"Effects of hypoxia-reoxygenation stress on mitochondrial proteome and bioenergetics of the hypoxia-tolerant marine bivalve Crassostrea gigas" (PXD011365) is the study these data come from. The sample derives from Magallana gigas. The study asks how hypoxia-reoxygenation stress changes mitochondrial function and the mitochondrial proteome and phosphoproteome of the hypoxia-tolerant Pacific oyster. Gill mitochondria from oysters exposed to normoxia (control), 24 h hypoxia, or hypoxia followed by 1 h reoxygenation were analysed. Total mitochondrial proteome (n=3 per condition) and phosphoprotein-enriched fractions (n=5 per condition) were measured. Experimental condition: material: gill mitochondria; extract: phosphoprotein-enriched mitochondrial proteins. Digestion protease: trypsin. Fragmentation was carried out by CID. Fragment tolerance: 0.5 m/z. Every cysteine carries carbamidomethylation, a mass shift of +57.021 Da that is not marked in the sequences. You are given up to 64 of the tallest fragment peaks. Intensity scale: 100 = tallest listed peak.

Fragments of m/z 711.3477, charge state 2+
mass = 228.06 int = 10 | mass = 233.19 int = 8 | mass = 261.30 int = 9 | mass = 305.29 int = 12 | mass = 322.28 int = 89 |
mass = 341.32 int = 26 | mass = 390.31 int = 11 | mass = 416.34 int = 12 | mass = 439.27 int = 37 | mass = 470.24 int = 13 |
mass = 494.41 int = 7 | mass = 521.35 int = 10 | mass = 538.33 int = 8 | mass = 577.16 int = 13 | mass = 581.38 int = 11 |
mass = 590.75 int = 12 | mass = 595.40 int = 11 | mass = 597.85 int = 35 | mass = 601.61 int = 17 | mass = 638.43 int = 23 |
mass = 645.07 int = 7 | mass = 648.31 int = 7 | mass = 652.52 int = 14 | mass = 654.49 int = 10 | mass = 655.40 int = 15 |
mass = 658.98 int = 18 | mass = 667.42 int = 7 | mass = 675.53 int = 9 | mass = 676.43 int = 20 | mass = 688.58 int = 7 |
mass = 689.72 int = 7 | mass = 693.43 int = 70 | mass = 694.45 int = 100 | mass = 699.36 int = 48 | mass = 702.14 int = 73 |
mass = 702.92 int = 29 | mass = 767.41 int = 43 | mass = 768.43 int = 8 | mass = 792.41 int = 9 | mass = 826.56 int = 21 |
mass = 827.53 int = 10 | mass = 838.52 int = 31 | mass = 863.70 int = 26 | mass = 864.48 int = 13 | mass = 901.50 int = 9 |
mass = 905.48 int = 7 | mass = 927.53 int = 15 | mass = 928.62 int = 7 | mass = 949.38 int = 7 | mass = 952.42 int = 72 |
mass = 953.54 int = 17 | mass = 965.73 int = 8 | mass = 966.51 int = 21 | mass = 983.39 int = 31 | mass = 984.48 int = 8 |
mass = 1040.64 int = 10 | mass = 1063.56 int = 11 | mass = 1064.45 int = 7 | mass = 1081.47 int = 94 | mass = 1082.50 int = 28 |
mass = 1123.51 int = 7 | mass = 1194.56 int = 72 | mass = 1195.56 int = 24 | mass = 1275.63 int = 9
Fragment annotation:
| m/z | ion |
|---|---|
| 439.27 | y3+ |
| 538.33 | y4+ |
| 767.41 | y6+ |
| 838.52 | y7+ |
| 952.42 | y8+ |
| 1081.47 | y9+ |
| 1194.56 | y10+ |
| 597.85 | y10++ |
| 654.49 | y11++ |
| 228.06 | b2+ |
| 341.32 | b3+ |
| 470.24 | b4+ |
| 655.40 | b6+ |
| 983.39 | b9+ |
| 1275.63 | b11+ |
| 521.35 | y4-NH3+ |
| 1063.56 | y9-H2O+ |
| 638.43 | b6-NH3+ |
| 966.51 | b9-NH3+ |
| 702.14 | parent-H2O++ |
| 768.43 | y6+ 13C |
| 953.54 | y8+ 13C |
| 984.48 | b9+ 13C |
| 1082.50 | y9+ 13C |
| 1195.56 | y10+ 13C |
Best match: NLLENADNVYEK (near certain)
Calculated monoisotopic mass: 1420.6834 Da | Cleavages seen: 9 of 11 | Protein match: Phosphoinositide phospholipase C (CGI_10013004, K1PZR1) | Protein positions: 969-980 | Organism: Magallana gigas